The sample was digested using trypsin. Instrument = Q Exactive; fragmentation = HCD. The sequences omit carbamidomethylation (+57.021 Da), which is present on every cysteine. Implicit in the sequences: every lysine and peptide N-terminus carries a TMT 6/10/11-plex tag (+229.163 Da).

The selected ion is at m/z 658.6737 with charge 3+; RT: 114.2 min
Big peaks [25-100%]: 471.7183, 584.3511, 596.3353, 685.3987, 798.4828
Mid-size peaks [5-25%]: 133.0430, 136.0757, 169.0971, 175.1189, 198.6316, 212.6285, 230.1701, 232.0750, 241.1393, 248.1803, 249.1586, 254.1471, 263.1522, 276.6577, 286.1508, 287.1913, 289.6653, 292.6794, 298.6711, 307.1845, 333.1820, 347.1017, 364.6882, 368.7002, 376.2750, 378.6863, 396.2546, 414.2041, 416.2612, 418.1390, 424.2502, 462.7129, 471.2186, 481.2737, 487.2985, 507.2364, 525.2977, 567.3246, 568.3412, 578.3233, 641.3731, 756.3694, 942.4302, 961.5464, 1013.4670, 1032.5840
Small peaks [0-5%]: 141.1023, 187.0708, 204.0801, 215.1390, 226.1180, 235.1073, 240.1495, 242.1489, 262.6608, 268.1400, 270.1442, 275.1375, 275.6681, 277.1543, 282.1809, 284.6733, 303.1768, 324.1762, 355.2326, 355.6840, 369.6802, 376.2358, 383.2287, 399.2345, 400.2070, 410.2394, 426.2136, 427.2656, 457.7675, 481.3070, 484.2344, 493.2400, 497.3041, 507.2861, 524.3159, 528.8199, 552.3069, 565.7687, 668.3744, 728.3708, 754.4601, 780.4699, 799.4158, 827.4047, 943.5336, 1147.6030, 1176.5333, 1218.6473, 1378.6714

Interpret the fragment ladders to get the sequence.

Precursor (3+) at m/z 658.6737: neutral mass 1972.999 Da.

y series | from C-terminus | start H2O + H+ (19.018):
y1 175.1189: +156.1011 = R
y2 303.1768: +128.0579 = Q
y3 416.2612: +113.0844 = L/I
y4 487.2985: +71.0373 = A
y5 584.3511: +97.0526 = P
y6 685.3987: +101.0476 = T
y7 798.4828: +113.0841 = L/I
y8 961.5464: +163.0636 = Y
y9 1032.5840: +71.0376 = A
y10 1147.6030: +115.0190 = D
y11 1218.6473: +71.0443 = A
y12 1378.6714: +160.0241 = C(+57.02)
From the last y ion to the whole peptide (MH+): 595.34 = residues not identified by this step

Take a proton (1.007) as the start and read the b series from the N-terminus:
b1 287.1913: +286.1840 = G with the terminal +229.16
b2 424.2502: +137.0589 = H
b3 525.2977: +101.0475 = T
b4 596.3353: +71.0376 = A
b5 756.3694: +160.0341 = C(+57.02)
b6 827.4047: +71.0353 = A
b7 942.4302: +115.0255 = D
b8 1013.4670: +71.0368 = A
b9 1176.5333: +163.0663 = Y

The peptide matched here is GHTACADAYLTPAIQR; its mass is calculated as 1972.999 Da. The steps do not tell L from I, so the letters chosen there are not shown by the ladders.

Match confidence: very strong
What each peak is: 175.1189 (y1+), 303.1768 (y2+), 416.2612 (y3+), 487.2985 (y4+), 584.3511 (y5+), 292.6794 (y5++), 685.3987 (y6+), 798.4828 (y7+), 961.5464 (y8+), 481.2737 (y8++), 1032.5840 (y9+), 1147.6030 (y10+), 1218.6473 (y11+), 1378.6714 (y12+), 287.1913 (b1+), 424.2502 (b2+), 212.6285 (b2++), 525.2977 (b3+), 263.1522 (b3++), 596.3353 (b4+), 298.6711 (b4++), 756.3694 (b5+), 378.6863 (b5++), 827.4047 (b6+), 414.2041 (b6++), 942.4302 (b7+), 471.7183 (b7++), 1013.4670 (b8+), 507.2364 (b8++), 1176.5333 (b9+), 286.1508 (y2-NH3+), 399.2345 (y3-NH3+), 567.3246 (y5-NH3+), 668.3744 (y6-NH3+), 780.4699 (y7-H2O+), 943.5336 (y8-H2O+), 507.2861 (b3-H2O+), 254.1471 (b3-H2O++), 578.3233 (b4-H2O+), 289.6653 (b4-H2O++), 369.6802 (b5-H2O++), 462.7129 (b7-H2O++), 396.2546 (a2+), 497.3041 (a3+), 568.3412 (a4+), 728.3708 (a5+), 141.1023 (internal PA-CO), 169.0971 (internal PA), 187.0708 (internal AD), 204.0801 (internal AC-CO), 215.1390 (internal LT), 232.0750 (internal AC), 235.1073 (internal AY), 242.1489 (internal IQ), 249.1586 (internal YL-CO), 270.1442 (internal TPA), 277.1543 (internal YL), 282.1809 (internal PAI), 347.1017 (internal CAD), 383.2287 (internal LTPA), 410.2394 (internal PAIQ), 418.1390 (internal ACAD), 133.0430 (imm. C(cam)), 136.0757 (imm. Y), 230.1701 (whole tag)